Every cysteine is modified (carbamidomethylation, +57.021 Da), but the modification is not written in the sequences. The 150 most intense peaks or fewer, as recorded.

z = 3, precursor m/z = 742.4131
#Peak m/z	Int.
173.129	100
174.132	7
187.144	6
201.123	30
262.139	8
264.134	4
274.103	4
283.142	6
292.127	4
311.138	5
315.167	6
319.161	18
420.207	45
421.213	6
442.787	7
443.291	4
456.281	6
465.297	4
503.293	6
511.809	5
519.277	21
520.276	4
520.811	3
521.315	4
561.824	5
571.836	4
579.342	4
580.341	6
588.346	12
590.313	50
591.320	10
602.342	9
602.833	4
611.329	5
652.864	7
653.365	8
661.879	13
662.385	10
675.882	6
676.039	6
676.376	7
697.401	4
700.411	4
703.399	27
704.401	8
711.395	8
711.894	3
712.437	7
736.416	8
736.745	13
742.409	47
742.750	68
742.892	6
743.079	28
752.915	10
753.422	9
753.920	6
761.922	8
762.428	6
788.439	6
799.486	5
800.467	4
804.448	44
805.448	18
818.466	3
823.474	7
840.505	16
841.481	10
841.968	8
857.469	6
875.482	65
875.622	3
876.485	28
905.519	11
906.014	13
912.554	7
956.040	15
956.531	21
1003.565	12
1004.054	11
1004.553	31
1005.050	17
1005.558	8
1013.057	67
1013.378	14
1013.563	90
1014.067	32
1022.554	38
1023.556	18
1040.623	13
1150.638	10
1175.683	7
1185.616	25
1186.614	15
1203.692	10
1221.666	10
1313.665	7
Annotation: 262.139 y2 +DK, 319.161 y3 +G, 420.207 y4 +T, 519.277 y5 +V, 590.313 y6 +A, 703.399 y7 +I, 804.448 y8 +T, 875.482 y9 +A, 1022.554 y10 +F, 1185.616 y11 +Y, 1313.665 y12 +Q, 905.519 y16++, 956.040 y17++ +T, 1013.057 y18++ +N, 201.123 b2 +TV, 315.167 b3 +N, 700.411 b6 +TKR, 799.486 b7 +V, 912.554 b8 +I, 1040.623 b9 +Q, 520.811 b9++, 1203.692 b10 +Y, 602.342 b10++, 675.882 b11++ +F, 711.395 b12++ +A, 761.922 b13++ +T, 818.466 b14++ +I, 857.469 y9-H2O, 1004.553 y10-H2O, 1004.054 y18-H2O++, 511.809 b9-H2O++, 752.915 b13-H2O++, 173.129 a2, 1175.683 a10, 736.416 parent-H2O+++, 736.745 parent-NH3+++, 742.409 parent+++, 264.134 internal QY-CO, 274.103 internal TGD, 283.142 internal YF-CO, 292.127 internal QY, 311.138 internal YF, 174.132 a2 M+1, 421.213 y4 M+1, 520.276 y5 M+1, 521.315 b9++ M+1, 591.320 y6 M+1, 704.401 y7 M+1, 711.894 b12++ M+1, 742.750 parent+++ M+1, 743.079 parent+++ M+2, 753.422 b13-H2O++ M+1, 753.920 b13-H2O++ M+2, 762.428 b13++ M+1, 805.448 y8 M+1, 876.485 y9 M+1, 906.014 y16++ M+1, 1005.558 y10-H2O M+1, 1013.563 y18++ M+1, 1014.067 y18++ M+2, 1023.556 y10 M+1, 1186.614 y11 M+1
ID: TVNTKRVIQYFATIAVTGDK
Posterior probability: 0.99
Other contenders: none
Modifications: none | Calculated mass: 2224.2216 Da | Precursor error: -1.8 ppm | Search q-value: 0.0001 | Observed mass: 2224.217 Da | Order not shown by the fragments: T1-V2, K5-R6, D19-K20

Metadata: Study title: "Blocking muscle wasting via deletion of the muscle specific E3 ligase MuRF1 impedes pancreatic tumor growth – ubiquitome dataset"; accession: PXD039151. The sample derives from Mus musculus. Sample details: material: tibialis anterior muscle (pooled); extract: diGly (K-ε-GG) ubiquitin remnant peptide enrichment. Cleavage enzyme: trypsin. MS2 spectra: HCD, acquired on Orbitrap Fusion Lumos.